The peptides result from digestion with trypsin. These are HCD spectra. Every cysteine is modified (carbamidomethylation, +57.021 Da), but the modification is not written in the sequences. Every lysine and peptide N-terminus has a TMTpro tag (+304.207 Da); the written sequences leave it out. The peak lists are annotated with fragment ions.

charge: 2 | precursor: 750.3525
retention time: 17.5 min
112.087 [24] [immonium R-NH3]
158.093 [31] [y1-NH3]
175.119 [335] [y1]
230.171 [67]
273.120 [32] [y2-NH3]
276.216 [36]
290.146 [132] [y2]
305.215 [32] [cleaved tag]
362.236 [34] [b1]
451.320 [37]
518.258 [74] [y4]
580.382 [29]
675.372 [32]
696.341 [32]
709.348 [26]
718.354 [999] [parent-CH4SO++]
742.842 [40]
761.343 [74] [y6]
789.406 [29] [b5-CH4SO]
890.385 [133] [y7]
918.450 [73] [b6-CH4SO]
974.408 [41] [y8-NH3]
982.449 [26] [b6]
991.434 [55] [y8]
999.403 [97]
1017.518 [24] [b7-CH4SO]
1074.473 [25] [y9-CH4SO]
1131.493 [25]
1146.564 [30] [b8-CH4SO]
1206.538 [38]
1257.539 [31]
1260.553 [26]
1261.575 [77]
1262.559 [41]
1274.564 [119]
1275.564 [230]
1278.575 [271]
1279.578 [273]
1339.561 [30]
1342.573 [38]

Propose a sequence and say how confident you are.
GM[Oxidation]TENEVEDR
Confidence: 99%

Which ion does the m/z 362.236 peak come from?
Peak at m/z 362.236, assigned b1: the first residue (G), charge 1+.

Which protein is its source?
Cullin-2 (CUL2, Q13617, Homo sapiens), residues 405 to 414.

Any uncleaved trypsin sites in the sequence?
None.